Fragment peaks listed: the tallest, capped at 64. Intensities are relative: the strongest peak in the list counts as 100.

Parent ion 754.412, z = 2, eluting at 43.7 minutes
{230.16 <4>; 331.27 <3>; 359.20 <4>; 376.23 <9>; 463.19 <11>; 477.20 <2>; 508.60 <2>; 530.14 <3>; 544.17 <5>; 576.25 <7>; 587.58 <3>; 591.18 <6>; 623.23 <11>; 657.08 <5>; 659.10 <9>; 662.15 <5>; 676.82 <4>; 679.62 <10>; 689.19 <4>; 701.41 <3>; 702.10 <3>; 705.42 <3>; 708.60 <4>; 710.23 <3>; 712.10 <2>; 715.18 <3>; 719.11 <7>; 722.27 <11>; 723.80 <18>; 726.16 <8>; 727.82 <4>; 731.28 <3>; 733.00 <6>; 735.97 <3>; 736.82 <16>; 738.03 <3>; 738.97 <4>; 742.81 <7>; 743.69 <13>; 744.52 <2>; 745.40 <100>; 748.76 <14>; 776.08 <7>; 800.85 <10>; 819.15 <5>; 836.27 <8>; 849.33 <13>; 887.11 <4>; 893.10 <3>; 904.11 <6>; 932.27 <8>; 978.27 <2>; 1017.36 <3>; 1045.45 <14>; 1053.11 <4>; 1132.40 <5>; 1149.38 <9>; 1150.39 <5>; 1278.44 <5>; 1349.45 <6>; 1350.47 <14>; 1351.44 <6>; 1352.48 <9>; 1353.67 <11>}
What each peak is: 376.23 y1 +K[TMT6plex], 463.19 y2 +S, 576.25 y3 +L, 849.33 y5 +C[Carbamidomethyl]L, 978.27 y6 +E, 1149.38 y8 +GN, 530.14 b3 +[TMT6plex]-EGN, 659.10 b4 +E, 819.15 b5 +C[Carbamidomethyl], 932.27 b6 +L, 1045.45 b7 +L, 331.27 a1, 1017.36 a7, 745.40 precursor-H2O²⁺, 1150.39 y8 isotope
Best hit: [TMT6plex]-EGNEC[Carbamidomethyl]LLSK[TMT6plex] - 0.99
PTMs: a TMT 6/10/11-plex tag on the N-terminus, carbamidomethylation on C5 and a TMT 6/10/11-plex tag on K9
Share of listed intensity explained: 40%
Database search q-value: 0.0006
Taxon: Mus musculus

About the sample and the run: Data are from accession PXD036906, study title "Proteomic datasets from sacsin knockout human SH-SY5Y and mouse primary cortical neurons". The sample under study is from Mus musculus. Protease: trypsin. These are CID spectra. Fragment m/z values are accurate only to about 0.5.